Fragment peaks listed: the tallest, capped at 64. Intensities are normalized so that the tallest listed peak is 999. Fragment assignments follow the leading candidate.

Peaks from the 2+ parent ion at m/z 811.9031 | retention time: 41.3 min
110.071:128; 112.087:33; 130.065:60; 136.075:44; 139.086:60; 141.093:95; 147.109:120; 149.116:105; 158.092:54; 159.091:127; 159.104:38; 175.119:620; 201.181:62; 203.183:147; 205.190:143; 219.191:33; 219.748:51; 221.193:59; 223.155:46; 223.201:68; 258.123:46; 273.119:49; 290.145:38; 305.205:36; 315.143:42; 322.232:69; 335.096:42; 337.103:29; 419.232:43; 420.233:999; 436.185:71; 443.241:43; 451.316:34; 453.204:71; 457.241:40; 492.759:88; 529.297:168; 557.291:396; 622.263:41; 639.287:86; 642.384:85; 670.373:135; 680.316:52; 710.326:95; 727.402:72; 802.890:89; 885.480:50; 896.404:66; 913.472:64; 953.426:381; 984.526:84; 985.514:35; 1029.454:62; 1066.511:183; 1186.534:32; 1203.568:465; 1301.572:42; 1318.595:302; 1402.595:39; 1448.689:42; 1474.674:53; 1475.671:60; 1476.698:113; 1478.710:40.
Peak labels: 175.119 y1; 290.145 y2; 453.204 y3; 639.287 y4; 710.326 y5; 896.404 y6; 953.426 y7; 1066.511 y8; 1203.568 y9; 420.233 b1; 557.291 b2; 670.373 b3; 727.402 b4; 913.472 b5; 457.241 b5++; 984.526 b6; 492.759 b6++; 1448.689 b9; 158.092 y1-NH3; 273.119 y2-NH3; 436.185 y3-NH3; 622.263 y4-NH3; 1186.534 y9-NH3; 529.297 a2; 642.384 a3; 802.890 precursor-H2O++; 258.123 int. WA; 315.143 int. GWA; 110.071 Imm-H; 112.087 Imm-R-NH3; 136.075 Imm-Y; 159.091 Imm-W
Likeliest peptide: (itraq8)-DHIGWAWYDR [very high]
Mods: an iTRAQ 8-plex tag on the N-terminus
Elemental formula: C69[13C]7H103N20[15N]O19
Mass error: -1.7 ppm
Cleavages seen: 9 of 9
Observed mass: 1621.792 Da

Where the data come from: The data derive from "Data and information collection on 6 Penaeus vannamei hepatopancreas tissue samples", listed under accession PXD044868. Sample species: Penaeus vannamei. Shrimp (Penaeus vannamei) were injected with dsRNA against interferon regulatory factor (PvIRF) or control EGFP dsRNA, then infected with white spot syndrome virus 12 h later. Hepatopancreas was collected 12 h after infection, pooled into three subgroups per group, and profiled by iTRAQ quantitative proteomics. Recorded for this sample: material: hepatopancreas; treatment: white spot syndrome virus infection; time: 12 h post infection. The proteins underwent trypsin digestion. Which instrument? Q Exactive HF.